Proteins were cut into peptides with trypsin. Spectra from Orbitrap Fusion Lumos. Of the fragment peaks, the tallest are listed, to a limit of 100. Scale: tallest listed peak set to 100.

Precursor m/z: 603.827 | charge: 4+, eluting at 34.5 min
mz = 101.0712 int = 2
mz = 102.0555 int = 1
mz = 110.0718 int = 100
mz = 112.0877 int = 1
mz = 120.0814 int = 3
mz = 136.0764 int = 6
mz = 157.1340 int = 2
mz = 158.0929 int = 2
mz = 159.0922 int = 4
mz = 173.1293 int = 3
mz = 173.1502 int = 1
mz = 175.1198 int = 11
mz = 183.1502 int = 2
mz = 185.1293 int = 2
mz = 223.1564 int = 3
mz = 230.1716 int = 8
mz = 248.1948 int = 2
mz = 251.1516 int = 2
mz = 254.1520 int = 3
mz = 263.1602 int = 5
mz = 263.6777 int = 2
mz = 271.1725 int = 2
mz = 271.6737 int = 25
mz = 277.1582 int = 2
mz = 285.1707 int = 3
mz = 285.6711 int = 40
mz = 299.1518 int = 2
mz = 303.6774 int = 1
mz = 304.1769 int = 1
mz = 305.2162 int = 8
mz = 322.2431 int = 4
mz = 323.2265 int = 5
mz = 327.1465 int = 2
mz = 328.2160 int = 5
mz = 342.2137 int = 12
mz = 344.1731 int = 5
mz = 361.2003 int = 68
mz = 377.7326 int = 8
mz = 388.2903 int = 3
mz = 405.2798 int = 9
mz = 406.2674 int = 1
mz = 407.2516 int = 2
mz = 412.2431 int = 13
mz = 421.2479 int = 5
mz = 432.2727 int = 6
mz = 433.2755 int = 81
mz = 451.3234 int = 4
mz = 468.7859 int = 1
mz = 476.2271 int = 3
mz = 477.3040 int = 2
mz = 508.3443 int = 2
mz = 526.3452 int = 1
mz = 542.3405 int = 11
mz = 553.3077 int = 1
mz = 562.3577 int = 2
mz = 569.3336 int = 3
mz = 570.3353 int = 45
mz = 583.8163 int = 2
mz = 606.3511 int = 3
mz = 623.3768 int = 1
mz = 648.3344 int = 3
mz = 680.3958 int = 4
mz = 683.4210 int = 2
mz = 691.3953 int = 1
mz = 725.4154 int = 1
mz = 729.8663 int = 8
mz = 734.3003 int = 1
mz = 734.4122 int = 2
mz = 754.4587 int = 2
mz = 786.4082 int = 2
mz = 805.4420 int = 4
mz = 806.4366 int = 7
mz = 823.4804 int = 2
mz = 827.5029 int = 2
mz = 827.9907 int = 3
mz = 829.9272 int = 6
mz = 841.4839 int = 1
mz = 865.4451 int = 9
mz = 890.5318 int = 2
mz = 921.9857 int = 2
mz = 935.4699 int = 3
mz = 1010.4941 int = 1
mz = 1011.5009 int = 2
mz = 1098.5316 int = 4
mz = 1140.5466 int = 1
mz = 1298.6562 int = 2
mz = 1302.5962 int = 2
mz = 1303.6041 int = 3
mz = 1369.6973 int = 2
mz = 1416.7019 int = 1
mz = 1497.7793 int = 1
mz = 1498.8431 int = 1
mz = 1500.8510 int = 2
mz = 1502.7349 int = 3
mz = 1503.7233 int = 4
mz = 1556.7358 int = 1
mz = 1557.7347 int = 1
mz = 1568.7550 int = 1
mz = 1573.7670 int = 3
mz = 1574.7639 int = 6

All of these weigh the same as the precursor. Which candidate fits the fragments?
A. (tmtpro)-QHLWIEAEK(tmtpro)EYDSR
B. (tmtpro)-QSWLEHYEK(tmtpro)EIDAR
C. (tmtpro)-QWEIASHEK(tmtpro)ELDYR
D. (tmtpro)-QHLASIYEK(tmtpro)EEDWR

D fits best.

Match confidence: 99%
Interpreted peaks: 110.0718 [H immonium], 433.2755 [b1], 361.2003 [y2], 570.3353 [b2], 285.6711 [b2^2], 412.2431 [b5-H2O^2], 342.2137 [b3^2], 542.3405 [a2], 175.1198 [y1], 405.2798 [a1], 865.4451 [y11^2], 305.2162 [whole tag], 377.7326 [b4^2], 729.8663 [y8^2], 136.0764 [Y immonium], 829.9272 [y10^2], 421.2479 [b5^2], 344.1731 [y2-NH3], 159.0922 [W immonium], 476.2271 [y3], 223.1564 [internal HL-CO], 648.3344 [y7^2], 786.4082 [y9^2], 251.1516 [internal HL], 683.4210 [b3], 158.0929 [y1-NH3], 101.0712 [Q immonium], 185.1293 [internal LA], 754.4587 [b4], 823.4804 [b5-H2O], 277.1582 [b2-NH3^2], 583.8163 [y6^2], 157.1340 [internal LA-CO], 562.3577 [internal EK(tmtpro)], 921.9857 [y12^2], 102.0555 [E immonium], 553.3077 [b2-NH3], 841.4839 [b5], 112.0877 [R-NH3 immonium], 691.3953 [internal EK(tmtpro)E], 725.4154 [internal YEK(tmtpro)], 468.7859 [b6-H2O^2]